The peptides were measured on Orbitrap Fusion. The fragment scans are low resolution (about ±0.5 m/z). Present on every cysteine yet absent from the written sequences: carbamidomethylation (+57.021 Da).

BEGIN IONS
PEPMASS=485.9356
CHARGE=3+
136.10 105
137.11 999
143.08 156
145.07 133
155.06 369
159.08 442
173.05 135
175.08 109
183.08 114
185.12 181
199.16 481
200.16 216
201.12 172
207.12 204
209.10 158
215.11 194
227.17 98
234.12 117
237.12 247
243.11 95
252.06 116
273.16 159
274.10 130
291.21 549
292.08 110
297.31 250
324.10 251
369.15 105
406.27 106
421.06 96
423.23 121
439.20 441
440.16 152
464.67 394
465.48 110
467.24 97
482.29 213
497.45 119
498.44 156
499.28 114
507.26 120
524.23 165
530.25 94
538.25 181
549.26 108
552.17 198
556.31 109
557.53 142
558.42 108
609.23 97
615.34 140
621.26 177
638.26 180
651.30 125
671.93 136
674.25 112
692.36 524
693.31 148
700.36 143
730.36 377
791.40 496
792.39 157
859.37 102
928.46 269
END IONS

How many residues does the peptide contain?
Peptide length = 12 residues.

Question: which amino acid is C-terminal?
Residue: lysine (K).

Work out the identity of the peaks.
* 155.06 = y1 +K[+8.0142]
* 291.21 = y2 +K[+8.0142]
* 406.27 = y3 +D
* 507.26 = y4 +T
* 621.26 = y5 +N
* 692.36 = y6 +A
* 791.40 = y7 +V
* 928.46 = y8 +H
* 464.67 = y8++
* 615.34 = y10++ +DW
* 671.93 = y11++ +L
* 227.17 = b2 +IL
* 651.30 = b11++
* 137.11 = y1-H2O
* 273.16 = y2-H2O
* 209.10 = b2-H2O
* 324.10 = b3-H2O
* 199.16 = a2
* 159.08 = Imm-W
* 693.31 = y6 isotope
* 792.39 = y7 isotope

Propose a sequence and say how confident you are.
  ILDWHVANTDK[+8.0142]K[+8.0142] | 0.99

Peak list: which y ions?
y1, y2, y3, y4, y5, y6, y7, y8, y10 and y11.

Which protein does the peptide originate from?
Transaldolase (TALDO1, P37837), residues 193 to 204.

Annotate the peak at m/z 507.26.
m/z 507.26 corresponds to y4, i.e. the last 4 residues (TDKK), charge 1+.

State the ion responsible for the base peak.
For m/z 137.11, the assignment is y1-H2O: the last residue (K), charge 1+ after loss of water.